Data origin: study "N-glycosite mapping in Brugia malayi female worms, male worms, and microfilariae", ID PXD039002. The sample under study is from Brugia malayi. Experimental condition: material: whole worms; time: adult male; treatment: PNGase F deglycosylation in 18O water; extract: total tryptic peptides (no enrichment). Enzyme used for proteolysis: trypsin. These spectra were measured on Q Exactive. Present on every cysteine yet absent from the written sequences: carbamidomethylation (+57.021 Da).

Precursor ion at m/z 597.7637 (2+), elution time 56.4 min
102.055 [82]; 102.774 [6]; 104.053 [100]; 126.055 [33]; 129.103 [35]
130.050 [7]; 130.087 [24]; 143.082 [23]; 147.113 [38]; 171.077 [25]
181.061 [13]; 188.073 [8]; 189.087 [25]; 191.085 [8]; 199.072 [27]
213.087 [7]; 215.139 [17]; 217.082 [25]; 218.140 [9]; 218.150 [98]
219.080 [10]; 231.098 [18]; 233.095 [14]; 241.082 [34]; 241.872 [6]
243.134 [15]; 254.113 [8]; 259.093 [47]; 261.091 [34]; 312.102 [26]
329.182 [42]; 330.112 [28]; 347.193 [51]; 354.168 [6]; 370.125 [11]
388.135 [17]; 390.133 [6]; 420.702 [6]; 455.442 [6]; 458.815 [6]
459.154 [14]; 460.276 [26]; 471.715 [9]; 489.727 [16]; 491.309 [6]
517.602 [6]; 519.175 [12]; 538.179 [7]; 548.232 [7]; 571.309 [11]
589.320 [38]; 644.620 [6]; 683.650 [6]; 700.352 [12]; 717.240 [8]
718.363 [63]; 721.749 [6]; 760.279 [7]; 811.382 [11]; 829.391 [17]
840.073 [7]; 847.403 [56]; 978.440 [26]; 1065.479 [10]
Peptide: ESMEEEIEAK (0.99)
Molecular formula: C48H79N11O22S
Matched intensity: 80%
Ion assignments:
102.055,a1
104.053,immonium M
129.103,y1-H2O
130.087,y1-NH3
147.113,y1
189.087,a2
191.085,int SM-CO
199.072,b2-H2O
215.139,int EI-CO
217.082,b2
218.150,y2
219.080,int SM
231.098,int EE-CO
233.095,int ME-CO
241.082,int EE-H2O
243.134,int EI
259.093,int EE
261.091,int ME
329.182,y3-H2O
330.112,b3-H2O
347.193,y3
370.125,int EEE-H2O
388.135,int EEE
390.133,int MEE
459.154,b4-H2O
460.276,y4
489.727,y8(2+)
519.175,int MEEE
571.309,y5-H2O
589.320,y5
700.352,y6-H2O
717.240,b6-H2O
718.363,y6
829.391,y7-H2O
847.403,y7
978.440,y8
1065.479,y9